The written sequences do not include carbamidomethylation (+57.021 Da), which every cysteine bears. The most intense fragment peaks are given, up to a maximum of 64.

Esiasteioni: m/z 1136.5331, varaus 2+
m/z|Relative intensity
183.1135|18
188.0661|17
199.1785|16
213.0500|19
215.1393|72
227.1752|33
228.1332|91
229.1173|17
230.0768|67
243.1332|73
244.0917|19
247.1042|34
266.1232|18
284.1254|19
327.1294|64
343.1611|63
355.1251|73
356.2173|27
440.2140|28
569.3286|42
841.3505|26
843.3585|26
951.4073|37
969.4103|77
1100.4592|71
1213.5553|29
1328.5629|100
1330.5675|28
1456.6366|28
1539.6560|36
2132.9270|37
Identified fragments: y2 +NN 247.1042, b7 841.3505, b8 +Q 969.4103, b9 +M 1100.4592, b10 +L 1213.5553, b11 +D 1328.5629, b12 +Q 1456.6366, y2-NH3 230.0768, y3-NH3 343.1611, b3-H2O 355.1251, b8-H2O 951.4073, b13-H2O 1539.6560, int. TL 215.1393, int. LL 227.1752, int. NL 228.1332, int. LD 229.1173, int. LE 243.1332, int. EN 244.0917, int. HQ 266.1232, int. LLE 356.2173
Leading candidate: EENLSMHQMLDQTLLELNN (prob. 0.90)
Modified residues: none
Molecular formula: C94H154N26O35S2
Precursor mass error: +0.2 ppm
Intensity explained: 76%
Observed mass: 2271.052 Da
Peptide ends: one end was not made by the enzyme
Stretches of unproven order: E1-H7, T13-L17

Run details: Species of origin: Homo sapiens. Proteins were cut into peptides with trypsin. Run on LTQ Orbitrap Velos.